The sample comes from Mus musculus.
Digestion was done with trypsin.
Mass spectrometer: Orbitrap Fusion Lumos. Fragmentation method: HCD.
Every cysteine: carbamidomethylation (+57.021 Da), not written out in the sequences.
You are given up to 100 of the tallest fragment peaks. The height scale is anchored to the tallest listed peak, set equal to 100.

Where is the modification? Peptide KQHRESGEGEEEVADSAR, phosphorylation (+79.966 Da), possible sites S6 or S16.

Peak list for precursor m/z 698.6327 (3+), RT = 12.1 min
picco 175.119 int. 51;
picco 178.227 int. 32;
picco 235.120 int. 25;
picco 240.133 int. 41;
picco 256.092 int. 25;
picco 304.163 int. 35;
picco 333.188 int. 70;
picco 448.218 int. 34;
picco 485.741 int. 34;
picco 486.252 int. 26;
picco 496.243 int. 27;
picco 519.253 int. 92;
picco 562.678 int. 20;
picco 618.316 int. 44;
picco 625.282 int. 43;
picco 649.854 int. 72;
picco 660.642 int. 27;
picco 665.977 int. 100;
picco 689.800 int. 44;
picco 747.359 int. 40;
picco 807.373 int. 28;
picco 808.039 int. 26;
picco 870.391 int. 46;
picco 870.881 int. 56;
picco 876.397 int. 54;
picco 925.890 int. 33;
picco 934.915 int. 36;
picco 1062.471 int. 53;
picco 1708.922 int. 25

With the modification at S6, the peptide reads KQHRES(ph)GEGEEEVADSAR. The evidence from y3 at 333.188, y5 at 519.253 and y8 at 876.397 fits S6 and not S16.

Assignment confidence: 99%
Explained peaks:
ion	m/z
y1	175.12
b2-NH3	240.13
y3	333.19
y4	448.22
b9-H3PO4++	496.24
y5	519.25
y6	618.32
b11-H3PO4++	625.28
p-H3PO4+++	665.98
b12-H3PO4++	689.80
y7	747.36
y16-H3PO4++	870.39
y8	876.40
y10	1062.47